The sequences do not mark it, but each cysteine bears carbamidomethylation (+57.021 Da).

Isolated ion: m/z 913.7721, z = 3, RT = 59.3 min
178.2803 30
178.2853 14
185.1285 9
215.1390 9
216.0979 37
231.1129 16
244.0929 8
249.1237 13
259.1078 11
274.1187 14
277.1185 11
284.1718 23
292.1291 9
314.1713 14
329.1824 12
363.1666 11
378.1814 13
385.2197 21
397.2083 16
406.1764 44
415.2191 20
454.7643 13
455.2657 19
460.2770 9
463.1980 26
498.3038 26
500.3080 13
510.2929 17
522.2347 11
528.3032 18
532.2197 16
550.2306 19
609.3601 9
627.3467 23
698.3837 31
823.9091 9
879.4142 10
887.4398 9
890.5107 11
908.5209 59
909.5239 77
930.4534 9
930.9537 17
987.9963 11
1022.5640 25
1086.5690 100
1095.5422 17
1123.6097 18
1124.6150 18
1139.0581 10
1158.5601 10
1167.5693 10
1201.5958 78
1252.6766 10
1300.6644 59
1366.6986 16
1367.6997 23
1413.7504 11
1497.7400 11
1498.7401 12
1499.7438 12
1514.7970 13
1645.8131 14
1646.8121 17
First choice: EFFGSSQLSQFMEQANPLAELTHK (90%)
Mass error: -2.4 ppm; Share of listed intensity explained: 34%; Bond coverage: 9 of 23; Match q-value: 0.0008; Observed mass: 2738.294 Da; Residues whose order the peaks leave open: E1-F2, G4-A15, P17-L18, H23-K24
Peak identities: 249.12 a2, 259.11 b2-H2O, 274.12 internal FGS-H2O, 277.12 b2, 284.17 y2, 292.13 internal FGS, 314.17 internal LAE, 329.18 internal SQL, 363.17 internal SQF, 385.22 y3, 406.18 b3-H2O, 415.22 internal AELT, 454.76 y8++, 463.20 b4-H2O, 498.30 y4, 550.23 b5-H2O, 627.35 y5, 698.38 y6, 890.51 y8-H2O, 908.52 y8, 1022.56 y9, 1158.56 y21++

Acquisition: Experimental condition: organism: Bacillus subtilis; material: purified RNA polymerase complex; genotype: RNAP from helD and rpoE (delta) deletion strain; treatment: none (RNAP alone); extract: SEC-enriched crosslinked peptides; fraction: SEC fraction 7. The sample was digested using trypsin. Tandem mass spectra were obtained on Orbitrap Fusion Lumos.